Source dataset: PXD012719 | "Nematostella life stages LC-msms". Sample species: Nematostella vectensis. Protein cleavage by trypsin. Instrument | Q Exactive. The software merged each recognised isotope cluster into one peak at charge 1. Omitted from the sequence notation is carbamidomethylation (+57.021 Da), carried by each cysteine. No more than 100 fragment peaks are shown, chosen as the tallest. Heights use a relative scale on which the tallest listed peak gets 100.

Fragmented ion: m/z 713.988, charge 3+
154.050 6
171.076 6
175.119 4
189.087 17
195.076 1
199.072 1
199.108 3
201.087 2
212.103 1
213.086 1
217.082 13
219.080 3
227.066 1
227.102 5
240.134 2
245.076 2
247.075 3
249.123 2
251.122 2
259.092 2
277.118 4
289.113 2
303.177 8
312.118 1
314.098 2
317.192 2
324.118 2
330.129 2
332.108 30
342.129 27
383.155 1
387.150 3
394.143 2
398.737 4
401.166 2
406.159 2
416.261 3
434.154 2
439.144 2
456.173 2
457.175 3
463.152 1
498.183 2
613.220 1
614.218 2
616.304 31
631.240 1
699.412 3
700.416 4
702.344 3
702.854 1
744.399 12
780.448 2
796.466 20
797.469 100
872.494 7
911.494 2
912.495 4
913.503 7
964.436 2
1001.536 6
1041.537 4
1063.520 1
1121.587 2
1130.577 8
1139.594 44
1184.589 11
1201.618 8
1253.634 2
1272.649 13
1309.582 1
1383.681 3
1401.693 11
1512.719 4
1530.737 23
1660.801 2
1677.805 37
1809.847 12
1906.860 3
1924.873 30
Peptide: SEDMFEEAAEEKKPSEQR
Posterior probability: 0.99
PTMs: none
Formula: C88H138N24O36S
Calculated monoisotopic mass: 2138.9426 Da
Share of listed intensity explained: 46%
Backbone bonds with an ion: 14 of 17
Source protein: Large ribosomal subunit protein eL6 (NEMVEDRAFT_v1g236919, A7S4S4)
Residues: 185-202
Species: Nematostella vectensis
Annotated peaks:
175.12	y_1
189.09	a_2
199.07	b_2-H2O
201.09	internal-EA
217.08	b_2
219.08	internal-DM-CO
227.07	internal-ED-H2O
245.08	internal-ED
247.08	internal-DM
249.12	internal-FE-CO
251.12	y_4-H2O²⁺
259.09	internal-EE
277.12	internal-FE
303.18	y_2
312.12	internal-EEA-H2O
314.10	b_3-H2O
330.13	internal-EEA
332.11	b_3
394.14	internal-DMF
401.17	internal-EEAA
406.16	internal-FEE
463.15	b_4
616.30	y_5
744.40	y_6
872.49	y_7
1001.54	y_8
1130.58	y_9
1184.59	y_10-NH3
1201.62	y_10
1272.65	y_11
1383.68	y_12-H2O
1401.69	y_12
1512.72	y_13-H2O
1530.74	y_13
1677.81	y_14
1906.86	y_16-NH3